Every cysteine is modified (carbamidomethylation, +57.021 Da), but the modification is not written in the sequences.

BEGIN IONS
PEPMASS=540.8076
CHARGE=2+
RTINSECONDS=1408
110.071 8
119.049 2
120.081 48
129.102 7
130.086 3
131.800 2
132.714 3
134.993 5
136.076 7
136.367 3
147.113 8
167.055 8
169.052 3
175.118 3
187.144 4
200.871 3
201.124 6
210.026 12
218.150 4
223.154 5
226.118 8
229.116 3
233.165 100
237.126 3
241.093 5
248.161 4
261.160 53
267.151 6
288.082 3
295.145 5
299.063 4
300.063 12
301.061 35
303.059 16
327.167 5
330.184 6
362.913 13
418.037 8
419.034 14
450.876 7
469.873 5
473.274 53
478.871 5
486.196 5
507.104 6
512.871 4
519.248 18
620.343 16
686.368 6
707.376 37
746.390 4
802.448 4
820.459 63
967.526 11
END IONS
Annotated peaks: 233.17: a2 | 820.46: y7 | 261.16: b2 | 473.27: y4 | 120.08: Imm-F | 707.38: y6 | 620.34: y5 | 967.53: y8 | 226.12: int PQ | 147.11: y1 | 129.10: y1-18 | 201.12: int LS | 327.17: int PQT | 248.16: y2 | 802.45: y7-18 | 130.09: y1-17
Peptide call: LFLSFPQTK - very high
Molecular formula: C53H81N11O13 | Monoisotopic mass: 1079.6015 Da | Cleavages seen: 7 of 8 | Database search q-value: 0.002 | Observed mass: 1079.601 Da

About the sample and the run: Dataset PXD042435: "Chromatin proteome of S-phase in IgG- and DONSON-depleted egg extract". The sample was taken from Xenopus laevis. Sample details: material: egg extract replicating chromatin; fraction: band 10. Digestion was done with trypsin. Spectra from Orbitrap Fusion Lumos.